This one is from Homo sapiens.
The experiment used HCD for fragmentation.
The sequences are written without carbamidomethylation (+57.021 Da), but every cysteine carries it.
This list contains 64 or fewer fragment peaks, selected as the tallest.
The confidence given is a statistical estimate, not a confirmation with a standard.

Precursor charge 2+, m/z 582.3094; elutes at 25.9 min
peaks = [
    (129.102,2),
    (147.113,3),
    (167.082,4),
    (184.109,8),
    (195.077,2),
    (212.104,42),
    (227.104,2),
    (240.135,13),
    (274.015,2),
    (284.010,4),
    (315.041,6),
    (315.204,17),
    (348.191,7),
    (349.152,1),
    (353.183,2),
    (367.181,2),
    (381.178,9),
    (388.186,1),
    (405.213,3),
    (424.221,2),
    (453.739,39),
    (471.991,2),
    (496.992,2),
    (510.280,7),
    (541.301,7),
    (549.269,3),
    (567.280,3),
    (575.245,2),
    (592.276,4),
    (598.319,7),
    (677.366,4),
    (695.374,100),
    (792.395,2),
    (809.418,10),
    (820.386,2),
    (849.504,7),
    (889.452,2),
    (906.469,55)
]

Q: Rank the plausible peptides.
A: GSLPNPGPEPAK
P(correct): 99%

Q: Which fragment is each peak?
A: 147.113 (y1) | 315.204 (y3) | 541.301 (y5) | 598.319 (y6) | 695.374 (y7) | 348.191 (y7 2+) | 809.418 (y8) | 405.213 (y8 2+) | 906.469 (y9) | 453.739 (y9 2+) | 510.280 (y10 2+) | 129.102 (y1-H2O) | 677.366 (y7-H2O) | 792.395 (y8-NH3) | 889.452 (y9-NH3) | 240.135 (b3-H2O) | 549.269 (b6-NH3) | 184.109 (internal PN-CO) | 212.104 (internal PN) | 227.104 (internal PE) | 381.178 (internal PGPE) | 592.276 (internal PNPGPE)

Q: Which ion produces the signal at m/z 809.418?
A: Peak at m/z 809.418, assigned y8: the last 8 residues (NPGPEPAK), charge 1+.